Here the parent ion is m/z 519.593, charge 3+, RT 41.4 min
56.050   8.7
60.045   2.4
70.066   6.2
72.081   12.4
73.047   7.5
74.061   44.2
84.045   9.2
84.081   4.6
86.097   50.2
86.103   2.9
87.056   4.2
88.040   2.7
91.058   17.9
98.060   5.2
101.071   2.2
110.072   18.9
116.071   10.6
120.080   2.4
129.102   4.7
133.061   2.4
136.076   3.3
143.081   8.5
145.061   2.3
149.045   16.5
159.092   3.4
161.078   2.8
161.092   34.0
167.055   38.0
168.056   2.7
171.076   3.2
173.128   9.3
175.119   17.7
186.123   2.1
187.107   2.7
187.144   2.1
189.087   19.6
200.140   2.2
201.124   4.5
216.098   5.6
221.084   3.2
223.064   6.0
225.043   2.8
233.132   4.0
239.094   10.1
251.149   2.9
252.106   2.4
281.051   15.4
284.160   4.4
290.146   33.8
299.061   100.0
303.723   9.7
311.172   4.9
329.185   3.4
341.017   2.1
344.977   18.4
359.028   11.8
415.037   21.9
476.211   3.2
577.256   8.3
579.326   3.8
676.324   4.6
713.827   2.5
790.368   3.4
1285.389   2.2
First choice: TSLTNLHNVTADDR
Reliability: secure
Runners-up: none in contention
Mods: none
Explained intensity: 40%
Backbone bonds with an ion: 7 of 13
From protein: DUF5590 domain-containing protein (FTRO_0011750, A0A3F3H7M5)
Location: 63-76
Species: Fructobacillus tropaeoli
Neutral mass: 1555.757 Da
Stretches of unproven order: T1-S2, L3-H7, A11-D12
Assignments:
Imm-S 60.045
Imm-V 72.081
a1 74.061
Imm-L/I 86.097
Imm-N 87.056
Imm-D 88.040
Imm-H 110.072
a2 161.092
b2-H2O 171.076
y1 175.119
b2 189.087
b3-H2O 284.160
y2 290.146
internal LTN-H2O 311.172
internal LTN 329.185
y4 476.211
y5 577.256
y6 676.324
y7 790.368

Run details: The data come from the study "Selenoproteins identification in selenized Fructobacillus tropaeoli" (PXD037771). The sample under study is from Fructobacillus tropaeoli. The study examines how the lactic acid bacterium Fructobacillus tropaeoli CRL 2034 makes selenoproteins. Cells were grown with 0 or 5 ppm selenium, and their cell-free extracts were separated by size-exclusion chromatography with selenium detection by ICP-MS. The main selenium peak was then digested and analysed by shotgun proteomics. Cell-free extract separated by SEC (Superdex 200) with ICP-MS detection of Se; main peak collected, reduced (DTT), alkylated (iodoacetamide), trypsin digested on filter; nanoLC C18 90 min gradient, Q Exactive HF MS/MS. Conditions of this sample: strain: CRL 2034; material: cell-free extract; medium: MRSf; time: 24 h growth; extract: size-exclusion chromatography selenium peak fraction, trypsin digest. Cleavage enzyme: trypsin. MS2 spectra: HCD, acquired on Q Exactive HF.